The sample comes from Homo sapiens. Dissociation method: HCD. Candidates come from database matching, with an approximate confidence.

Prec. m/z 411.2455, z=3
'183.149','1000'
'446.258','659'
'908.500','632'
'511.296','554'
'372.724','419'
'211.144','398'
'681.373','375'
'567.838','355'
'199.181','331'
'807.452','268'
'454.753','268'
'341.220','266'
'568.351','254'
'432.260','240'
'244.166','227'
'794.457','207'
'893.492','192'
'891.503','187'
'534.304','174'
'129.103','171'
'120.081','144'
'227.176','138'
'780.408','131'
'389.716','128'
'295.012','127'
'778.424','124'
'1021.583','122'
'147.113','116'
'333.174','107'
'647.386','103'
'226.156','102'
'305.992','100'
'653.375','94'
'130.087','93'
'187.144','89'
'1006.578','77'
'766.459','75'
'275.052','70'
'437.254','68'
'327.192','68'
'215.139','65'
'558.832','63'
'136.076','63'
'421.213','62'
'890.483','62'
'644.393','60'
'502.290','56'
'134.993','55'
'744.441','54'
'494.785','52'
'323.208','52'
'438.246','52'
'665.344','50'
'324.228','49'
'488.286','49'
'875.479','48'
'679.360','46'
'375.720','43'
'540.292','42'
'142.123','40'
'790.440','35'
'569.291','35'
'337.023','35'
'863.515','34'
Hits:
1) PLLTYRFPPK [99%]
Modified residues: none
Chemical formula: C61H94N14O13
Precursor error: +1.8 ppm
Bonds covered: 9 of 9
Protein: Prelamin-A/C (LMNA, P02545)
Measured neutral mass: 1230.715 Da
Order taken from the database: none
Annotation: 147.113 [y1], 244.166 [y2], 341.220 [y3], 488.286 [y4], 644.393 [y5], 807.452 [y6], 908.500 [y7], 454.753 [y7^2+], 1021.583 [y8], 511.296 [y8^2+], 567.838 [y9^2+], 211.144 [b2], 324.228 [b3], 744.441 [b6], 372.724 [b6^2+], 891.503 [b7], 446.258 [b7^2+], 494.785 [b8^2+], 129.103 [y1-H2O], 130.087 [y1-NH3], 226.156 [y2-H2O], 323.208 [y3-H2O], 890.483 [y7-H2O], 502.290 [y8-H2O^2+], 558.832 [y9-H2O^2+], 437.254 [b7-H2O^2+], 534.304 [b9-H2O^2+], 183.149 [a2], 863.515 [a7], 187.144 [internal LT-CO], 199.181 [internal LL-CO], 215.139 [internal LT], 227.176 [internal LL], 120.081 [imm F], 136.076 [imm Y]